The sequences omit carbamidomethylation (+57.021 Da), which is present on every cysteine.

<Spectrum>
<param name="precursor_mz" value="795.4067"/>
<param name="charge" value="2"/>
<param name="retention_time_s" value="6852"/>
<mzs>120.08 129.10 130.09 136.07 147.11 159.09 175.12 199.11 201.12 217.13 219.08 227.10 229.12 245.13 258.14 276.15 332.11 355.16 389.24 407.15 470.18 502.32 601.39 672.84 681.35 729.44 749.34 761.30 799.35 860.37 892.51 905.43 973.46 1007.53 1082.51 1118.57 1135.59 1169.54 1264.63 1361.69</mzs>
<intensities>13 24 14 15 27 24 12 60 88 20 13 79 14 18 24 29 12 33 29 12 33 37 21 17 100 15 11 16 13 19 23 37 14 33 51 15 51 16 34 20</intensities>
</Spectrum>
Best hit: DLPEQDYQVLLEK
Confidence: almost certain
Calculated mass: 1588.7985 Da; Precursor error: +0.2 ppm; Cleavages seen: 11 of 12; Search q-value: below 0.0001; From protein: Uncharacterized LOC115582431 (LOC115582431, A0A671USS1); Location: 158-170; Species: Sparus aurata; Measured neutral mass: 1588.799 Da; Residues whose order the peaks leave open: D1-L2
Peak identities:
m/z 147.11: y1
m/z 276.15: y2
m/z 389.24: y3
m/z 502.32: y4
m/z 601.39: y5
m/z 729.44: y6
m/z 892.51: y7
m/z 1007.53: y8
m/z 1135.59: y9
m/z 1264.63: y10
m/z 1361.69: y11
m/z 681.35: y11 2+
m/z 229.12: b2
m/z 129.10: y1-H2O
m/z 130.09: y1-NH3
m/z 258.14: y2-H2O
m/z 1118.57: y9-NH3
m/z 672.84: y11-NH3 2+
m/z 201.12: a2
m/z 199.11: PE-CO internal
m/z 227.10: PE internal
m/z 355.16: PEQ internal
m/z 407.15: QDY internal
m/z 470.18: PEQD internal
m/z 761.30: PEQDYQ internal
m/z 136.07: imm. Y

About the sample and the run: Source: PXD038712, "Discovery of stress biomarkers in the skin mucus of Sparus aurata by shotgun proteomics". The sample comes from Sparus aurata. Sample conditions: material: skin mucus; treatment: hypoxia. The digesting enzyme was trypsin. Measurements were performed with Q Exactive as the instrument.